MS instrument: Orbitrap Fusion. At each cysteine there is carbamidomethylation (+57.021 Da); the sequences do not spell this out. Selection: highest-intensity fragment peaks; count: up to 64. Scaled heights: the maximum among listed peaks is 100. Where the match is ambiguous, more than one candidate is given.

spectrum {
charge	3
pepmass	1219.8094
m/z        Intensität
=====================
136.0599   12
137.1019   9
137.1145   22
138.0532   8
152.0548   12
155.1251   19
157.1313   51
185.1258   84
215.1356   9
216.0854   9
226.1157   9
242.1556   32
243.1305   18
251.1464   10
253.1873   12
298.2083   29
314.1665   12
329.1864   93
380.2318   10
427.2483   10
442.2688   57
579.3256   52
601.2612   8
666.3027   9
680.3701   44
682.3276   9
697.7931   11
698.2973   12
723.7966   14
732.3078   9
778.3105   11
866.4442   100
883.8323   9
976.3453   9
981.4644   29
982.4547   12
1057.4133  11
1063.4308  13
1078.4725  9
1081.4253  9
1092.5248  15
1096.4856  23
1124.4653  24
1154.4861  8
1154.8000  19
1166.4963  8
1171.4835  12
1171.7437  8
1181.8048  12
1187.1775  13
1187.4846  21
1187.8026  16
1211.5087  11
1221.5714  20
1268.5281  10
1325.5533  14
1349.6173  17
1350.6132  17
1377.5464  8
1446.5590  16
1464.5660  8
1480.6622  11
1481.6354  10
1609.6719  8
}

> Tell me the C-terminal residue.
Lysine (K).

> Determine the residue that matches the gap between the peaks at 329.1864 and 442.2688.
The interval measures 113.0824 and matches leucine or isoleucine (L/I), residue mass 113.0841.

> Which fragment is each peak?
{"y1-18": 137.1145, "y1": 155.1251, "a2": 157.1313, "b2": 185.1258, "LE-28 internal": 215.1356, "y2": 242.1556, "LE internal": 243.1305, "HL internal": 251.1464, "b3": 298.2083, "ALE internal": 314.1665, "y3": 329.1864, "b4": 427.2483, "y4": 442.2688, "y5": 579.3256, "b12-18(2+)": 666.3027, "y6": 680.3701, "b7-18": 682.3276, "y13-98(2+)": 697.7931, "y13-98(2+)+i": 698.2973, "b13-17(2+)": 732.3078, "b8": 866.4442, "y15(2+)": 883.8323, "y8": 981.4644, "y8+i": 982.4547, "y9-18": 1078.4725, "b10": 1092.5248, "y9": 1096.4856, "y10": 1211.5087, "b11": 1221.5714, "y11": 1268.5281, "y12": 1325.5533, "b12": 1349.6173, "b12+i": 1350.6132, "b13": 1480.6622, "b14": 1609.6719}

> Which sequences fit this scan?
{"IALESEGR[Label:13C(6)15N(4)]PEEQMES[Phospho]DNCS[Phospho]GGDDDWTHLSSK[Label:13C(6)15N(2)]": "confident"}

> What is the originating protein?
Sequestosome-1 (SQSTM1, Q13501), residues 314 to 344.

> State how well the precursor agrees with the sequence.
Referenced to the computed m/z of 1219.8098, the error is -0.3 ppm.

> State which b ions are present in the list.
b2, b3, b4, b8, b10, b11, b12, b13 and b14.